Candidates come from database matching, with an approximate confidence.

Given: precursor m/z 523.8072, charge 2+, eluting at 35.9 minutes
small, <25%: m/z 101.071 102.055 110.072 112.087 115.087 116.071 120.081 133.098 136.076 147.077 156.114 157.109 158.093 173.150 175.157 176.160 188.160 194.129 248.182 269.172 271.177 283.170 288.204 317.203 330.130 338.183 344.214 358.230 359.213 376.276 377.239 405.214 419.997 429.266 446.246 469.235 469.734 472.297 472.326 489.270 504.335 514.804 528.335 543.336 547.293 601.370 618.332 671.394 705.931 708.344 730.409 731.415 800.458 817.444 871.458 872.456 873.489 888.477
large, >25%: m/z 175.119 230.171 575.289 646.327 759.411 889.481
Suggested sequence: (+229.16)-SEEALLR, probability 45%; or (+229.16)-SEAELLR, probability 30%
The peaks leave doubt about the order of one residue pair.
Precursor neutral mass: 1045.600 Da
Fragment matches for the leading candidate: 102.055 = E immonium | 112.087 = R-NH3 immonium | 157.109 = y1-H2O | 158.093 = y1-NH3 | 175.119 = y1 | 230.171 = cleaved tag | 271.177 = y2-NH3 | 288.204 = y2 | 317.203 = b1 | 330.130 = EEA internal | 446.246 = b2 | 472.326 = y4 | 514.804 = precursor-H2O²⁺ | 547.293 = a3 | 575.289 = b3 | 601.370 = y5 | 618.332 = a4 | 646.327 = b4 | 730.409 = y6 | 731.415 = a5 | 759.411 = b5

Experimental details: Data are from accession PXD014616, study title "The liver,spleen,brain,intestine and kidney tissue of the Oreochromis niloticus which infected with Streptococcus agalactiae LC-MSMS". The sample analysed here came from Oreochromis niloticus niloticus. Tissue lysis in urea/SDS, reduction, alkylation, trypsin digestion, TMT labelling, pooling, high-pH reversed-phase fractionation, then nanoLC C18 with Q Exactive MS/MS (m/z 350-1300). Conditions of this sample: fraction: 5. The proteins had been digested by trypsin. Acquisition: HCD on Q Exactive.